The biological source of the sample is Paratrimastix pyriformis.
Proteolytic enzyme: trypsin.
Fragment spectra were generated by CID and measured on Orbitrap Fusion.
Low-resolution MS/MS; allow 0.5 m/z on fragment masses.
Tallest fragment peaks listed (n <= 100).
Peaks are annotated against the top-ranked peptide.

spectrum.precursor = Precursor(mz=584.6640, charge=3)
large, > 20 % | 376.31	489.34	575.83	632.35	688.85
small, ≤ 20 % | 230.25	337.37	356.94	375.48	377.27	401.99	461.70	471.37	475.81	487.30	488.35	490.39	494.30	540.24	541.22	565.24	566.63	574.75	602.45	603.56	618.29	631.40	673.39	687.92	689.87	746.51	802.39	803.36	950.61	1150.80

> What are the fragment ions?
y1	376.31
y2	489.34
y3	602.45
y4	673.39
b3	487.30
b5	746.51
b6	803.36
b8^2	540.24
b9^2	575.83
b10^2	632.35
b11^2	688.85
y2-H2O	471.37
y1 iso1	377.27
y2 iso1	490.39
y3 iso1	603.56

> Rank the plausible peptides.
(+229.16)-DAAVC(+57.02)GFEAILK(+229.16) (firm, 99%)

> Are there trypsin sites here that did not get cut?
None present.